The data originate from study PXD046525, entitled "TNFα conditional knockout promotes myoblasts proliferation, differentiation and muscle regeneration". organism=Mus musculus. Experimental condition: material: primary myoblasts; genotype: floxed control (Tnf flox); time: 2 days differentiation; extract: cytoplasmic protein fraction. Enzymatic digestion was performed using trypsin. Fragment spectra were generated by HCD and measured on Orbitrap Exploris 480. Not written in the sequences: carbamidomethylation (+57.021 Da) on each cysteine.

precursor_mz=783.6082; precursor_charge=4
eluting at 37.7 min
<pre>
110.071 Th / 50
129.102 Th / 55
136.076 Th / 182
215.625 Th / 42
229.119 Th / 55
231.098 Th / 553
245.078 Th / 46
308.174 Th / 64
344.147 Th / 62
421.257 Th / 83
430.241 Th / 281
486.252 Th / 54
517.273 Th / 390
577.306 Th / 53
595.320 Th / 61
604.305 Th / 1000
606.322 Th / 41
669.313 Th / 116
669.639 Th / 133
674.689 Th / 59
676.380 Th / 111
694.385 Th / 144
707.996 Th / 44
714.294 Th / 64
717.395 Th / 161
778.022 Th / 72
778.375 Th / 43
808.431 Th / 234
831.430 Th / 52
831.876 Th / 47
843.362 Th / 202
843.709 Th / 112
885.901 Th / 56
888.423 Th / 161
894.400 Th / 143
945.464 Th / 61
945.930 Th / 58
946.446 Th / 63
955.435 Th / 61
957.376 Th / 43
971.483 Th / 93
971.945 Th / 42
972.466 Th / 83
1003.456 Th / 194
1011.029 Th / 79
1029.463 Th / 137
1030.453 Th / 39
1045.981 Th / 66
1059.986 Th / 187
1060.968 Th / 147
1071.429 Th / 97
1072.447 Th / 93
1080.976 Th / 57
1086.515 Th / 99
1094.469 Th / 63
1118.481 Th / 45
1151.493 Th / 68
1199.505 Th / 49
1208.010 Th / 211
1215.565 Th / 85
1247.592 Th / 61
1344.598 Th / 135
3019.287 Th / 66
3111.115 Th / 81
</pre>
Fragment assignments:
430.241  y4
215.625  y4 2+
517.273  y5
604.305  y6
717.395  y7
831.430  y8
945.464  y10
894.400  y17 2+
1080.976  y20 2+
308.174  b3
421.257  b4
595.320  b6
694.385  b7
808.431  b8
971.483  b9
486.252  b9 2+
1086.515  b10
1215.565  b11
1344.598  b12
971.945  b17 2+
1029.463  b18 2+
1208.010  b22 2+
843.362  b23 3+
885.901  y17-NH3 2+
1072.447  y20-NH3 2+
577.306  b6-H2O
676.380  b7-H2O
1199.505  b22-NH3 2+
245.078  int(DE)
714.294  int(PDKEED)
110.071  imm. H
136.076  imm. Y
Candidate: HGILSSVNYDEEPDKEEDEGGNLSSPSAR
Certainty: high
Other possibilities: none in contention
Modified residues: none
Bonds covered: 17 of 28
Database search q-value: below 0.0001
From protein: Tubby-related protein 3 (Tulp3, O88413)
Residues: 143-171
Organism: Mus musculus
Neutral mass: 3130.404 Da
Order not shown by the fragments: H1-I3, P13-E17, P26-R29